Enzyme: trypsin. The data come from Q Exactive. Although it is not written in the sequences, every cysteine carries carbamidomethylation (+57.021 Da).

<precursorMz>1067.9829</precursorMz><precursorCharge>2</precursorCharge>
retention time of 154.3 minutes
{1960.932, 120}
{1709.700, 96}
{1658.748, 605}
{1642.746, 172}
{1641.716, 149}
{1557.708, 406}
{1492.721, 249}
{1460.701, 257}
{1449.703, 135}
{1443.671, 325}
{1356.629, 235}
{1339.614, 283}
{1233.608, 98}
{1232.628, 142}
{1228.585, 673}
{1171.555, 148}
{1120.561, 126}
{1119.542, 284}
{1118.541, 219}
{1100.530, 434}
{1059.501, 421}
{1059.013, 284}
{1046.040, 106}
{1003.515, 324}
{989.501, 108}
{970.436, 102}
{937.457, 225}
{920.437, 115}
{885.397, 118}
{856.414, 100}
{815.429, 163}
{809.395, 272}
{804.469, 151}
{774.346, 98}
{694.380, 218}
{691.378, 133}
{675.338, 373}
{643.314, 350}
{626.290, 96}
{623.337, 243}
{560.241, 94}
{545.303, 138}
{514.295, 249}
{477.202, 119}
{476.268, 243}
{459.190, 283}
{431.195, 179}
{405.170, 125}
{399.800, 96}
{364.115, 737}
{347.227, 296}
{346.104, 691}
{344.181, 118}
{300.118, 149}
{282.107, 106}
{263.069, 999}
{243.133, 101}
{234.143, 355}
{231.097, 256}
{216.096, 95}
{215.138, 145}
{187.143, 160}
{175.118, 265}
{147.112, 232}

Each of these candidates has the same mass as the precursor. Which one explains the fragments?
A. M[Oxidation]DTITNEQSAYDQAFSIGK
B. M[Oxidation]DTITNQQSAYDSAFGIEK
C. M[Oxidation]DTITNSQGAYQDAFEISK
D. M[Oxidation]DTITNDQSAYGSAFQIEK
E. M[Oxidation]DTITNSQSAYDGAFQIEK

C, i.e. M[Oxidation]DTITNSQGAYQDAFEISK. Matched b and y fragment ions: 7 for A, 8 for B, 18 for C, 7 for D and 9 for E.

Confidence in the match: 0.99
Peak annotations: 147.112 -> y1; 234.143 -> y2; 347.227 -> y3; 476.268 -> y4; 623.337 -> y5; 694.380 -> y6; 809.395 -> y7; 937.457 -> y8; 1100.530 -> y9; 1171.555 -> y10; 1228.585 -> y11; 1356.629 -> y12; 1443.671 -> y13; 1557.708 -> y14; 1658.748 -> y15; 263.069 -> b2; 364.115 -> b3; 477.202 -> b4; 920.437 -> y8-NH3; 1339.614 -> y12-NH3; 1641.716 -> y15-NH3; 300.118 -> b3-CH4SO; 346.104 -> b3-H2O; 459.190 -> b4-H2O; 560.241 -> b5-H2O; 187.143 -> int(TI-CO); 215.138 -> int(TI); 216.096 -> int(TN); 243.133 -> int(EI)